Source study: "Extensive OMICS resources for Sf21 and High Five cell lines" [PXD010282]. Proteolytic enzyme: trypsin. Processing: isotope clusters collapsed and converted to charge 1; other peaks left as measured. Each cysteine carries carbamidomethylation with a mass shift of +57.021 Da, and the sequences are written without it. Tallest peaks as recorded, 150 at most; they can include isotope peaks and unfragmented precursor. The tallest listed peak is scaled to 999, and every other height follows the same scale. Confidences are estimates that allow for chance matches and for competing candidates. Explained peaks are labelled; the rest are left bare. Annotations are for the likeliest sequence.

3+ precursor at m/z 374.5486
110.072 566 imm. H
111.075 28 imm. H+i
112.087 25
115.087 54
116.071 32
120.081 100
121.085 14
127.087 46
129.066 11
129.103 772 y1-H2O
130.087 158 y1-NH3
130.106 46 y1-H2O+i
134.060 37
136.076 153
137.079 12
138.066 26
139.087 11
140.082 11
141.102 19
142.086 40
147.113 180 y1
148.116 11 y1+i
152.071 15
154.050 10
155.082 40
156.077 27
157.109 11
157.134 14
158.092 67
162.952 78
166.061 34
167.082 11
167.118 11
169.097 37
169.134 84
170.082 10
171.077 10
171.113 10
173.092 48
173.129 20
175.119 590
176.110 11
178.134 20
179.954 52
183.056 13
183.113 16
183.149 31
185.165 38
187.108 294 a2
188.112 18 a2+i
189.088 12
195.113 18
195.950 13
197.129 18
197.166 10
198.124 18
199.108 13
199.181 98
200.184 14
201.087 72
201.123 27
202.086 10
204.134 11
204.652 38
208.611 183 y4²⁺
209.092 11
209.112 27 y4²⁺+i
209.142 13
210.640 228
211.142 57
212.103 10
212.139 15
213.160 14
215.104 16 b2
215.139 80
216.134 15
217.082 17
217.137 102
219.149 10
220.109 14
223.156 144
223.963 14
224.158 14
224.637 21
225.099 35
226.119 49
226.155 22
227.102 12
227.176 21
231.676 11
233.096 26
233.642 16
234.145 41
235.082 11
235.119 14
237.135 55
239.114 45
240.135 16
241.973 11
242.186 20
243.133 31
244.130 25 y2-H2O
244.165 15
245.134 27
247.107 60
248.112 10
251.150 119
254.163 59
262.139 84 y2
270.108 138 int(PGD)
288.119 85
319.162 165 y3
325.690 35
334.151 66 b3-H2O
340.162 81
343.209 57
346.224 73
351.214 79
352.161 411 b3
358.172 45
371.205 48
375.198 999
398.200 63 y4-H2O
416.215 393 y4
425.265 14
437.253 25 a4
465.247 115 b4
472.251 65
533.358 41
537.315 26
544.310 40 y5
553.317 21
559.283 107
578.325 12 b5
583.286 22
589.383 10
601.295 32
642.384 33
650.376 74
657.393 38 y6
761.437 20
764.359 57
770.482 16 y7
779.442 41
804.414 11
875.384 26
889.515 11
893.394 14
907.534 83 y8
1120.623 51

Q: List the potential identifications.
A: DVHILKPGDK [99%]

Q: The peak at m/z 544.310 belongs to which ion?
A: For m/z 544.310, the assignment is y5: the last 5 residues (KPGDK), charge 1+.